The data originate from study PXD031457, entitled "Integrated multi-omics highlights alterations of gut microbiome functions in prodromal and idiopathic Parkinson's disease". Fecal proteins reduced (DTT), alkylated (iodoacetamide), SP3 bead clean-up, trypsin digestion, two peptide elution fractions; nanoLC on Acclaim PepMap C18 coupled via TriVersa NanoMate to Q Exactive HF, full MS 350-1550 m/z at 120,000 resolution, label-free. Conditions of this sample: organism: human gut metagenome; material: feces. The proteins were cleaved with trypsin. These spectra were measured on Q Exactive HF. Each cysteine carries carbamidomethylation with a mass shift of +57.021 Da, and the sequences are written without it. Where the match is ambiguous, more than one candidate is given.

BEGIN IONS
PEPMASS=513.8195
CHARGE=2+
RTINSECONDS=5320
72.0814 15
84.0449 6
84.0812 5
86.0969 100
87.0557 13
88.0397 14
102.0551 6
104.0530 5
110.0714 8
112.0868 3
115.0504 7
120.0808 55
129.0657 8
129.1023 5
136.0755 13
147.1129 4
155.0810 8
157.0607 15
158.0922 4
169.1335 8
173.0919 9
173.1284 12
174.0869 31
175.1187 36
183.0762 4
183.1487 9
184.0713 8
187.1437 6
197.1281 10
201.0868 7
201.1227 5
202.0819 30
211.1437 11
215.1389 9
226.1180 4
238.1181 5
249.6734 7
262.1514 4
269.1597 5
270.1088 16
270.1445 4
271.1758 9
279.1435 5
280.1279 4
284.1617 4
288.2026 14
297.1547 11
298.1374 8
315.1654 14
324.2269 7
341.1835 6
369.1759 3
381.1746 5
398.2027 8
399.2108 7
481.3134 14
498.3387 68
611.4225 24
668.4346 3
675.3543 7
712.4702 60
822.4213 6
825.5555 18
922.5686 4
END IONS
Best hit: NSLTLPILR
Confidence in the match: almost certain
Modified residues: none | Elemental formula: C46H83N13O13 | Monoisotopic mass: 1025.6233 Da | Precursor mass error: +1.1 ppm | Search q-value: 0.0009 | Specificity: one end was not made by the enzyme | Residues whose order the peaks leave open: N1-S2, P6-I7
Ions assigned:
175.1187  y(1)+
288.2026  y(2)+
498.3387  y(4)+
249.6734  y(4)++
611.4225  y(5)+
712.4702  y(6)+
825.5555  y(7)+
202.0819  b(2)+
315.1654  b(3)+
158.0922  y(1)-NH3+
271.1758  y(2)-NH3+
481.3134  y(4)-NH3+
184.0713  b(2)-H2O+
297.1547  b(3)-H2O+
298.1374  b(3)-NH3+
398.2027  b(4)-H2O+
87.0557  a(1)+
174.0869  a(2)+
173.1284  int(SL-CO)
183.1487  int(LP-CO)
187.1437  int(LT-CO)
197.1281  int(LT-H2O)
201.1227  int(SL)
211.1437  int(LP)
215.1389  int(LT)
324.2269  int(LPI)
86.0969  imm(L/I)
112.0868  imm(R-NH3)